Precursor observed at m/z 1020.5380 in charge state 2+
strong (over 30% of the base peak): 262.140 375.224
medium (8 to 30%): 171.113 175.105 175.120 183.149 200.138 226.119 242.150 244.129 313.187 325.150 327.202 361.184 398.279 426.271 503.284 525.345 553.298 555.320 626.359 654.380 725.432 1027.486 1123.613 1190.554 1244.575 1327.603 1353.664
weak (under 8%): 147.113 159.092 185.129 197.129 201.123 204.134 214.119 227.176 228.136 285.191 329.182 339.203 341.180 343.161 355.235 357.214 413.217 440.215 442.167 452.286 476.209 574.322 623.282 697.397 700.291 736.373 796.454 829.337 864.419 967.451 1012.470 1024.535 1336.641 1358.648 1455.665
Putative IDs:
1) VAAALVEAANNVDDLAGALSK[Formyl] (90%)
Elemental formula: C87H146N24O32
Monoisotopic mass: 2039.0535 Da
Matched intensity: 55%
Observed mass: 2039.061 Da
Peak annotations: 171.113 [b2], 175.105 [y1], 185.129 [int. AL], 201.123 [int. LS], 214.119 [int. NV], 242.150 [b3], 244.129 [y2-H2O], 262.140 [y2], 285.191 [a4], 313.187 [b4], 327.202 [int. AAAL], 329.182 [int. GALS], 355.235 [int. AALV], 357.214 [y3-H2O], 375.224 [y3], 398.279 [a5], 426.271 [b5], 503.284 [y5], 525.345 [b6], 574.322 [y6], 654.380 [b7], 796.454 [b9], 1024.535 [b11], 1123.613 [b12], 1336.641 [b14-NH3], 1353.664 [b14]

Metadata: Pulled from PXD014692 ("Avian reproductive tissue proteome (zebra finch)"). The biological source of the sample is Taeniopygia guttata. Recorded for this sample: run type: fraction series; extract: RIPA buffer protein extract, SDS-PAGE in-gel tryptic digest. Digestion of the proteins employed trypsin. For these measurements the instrument was Q Exactive and fragmentation was done by HCD.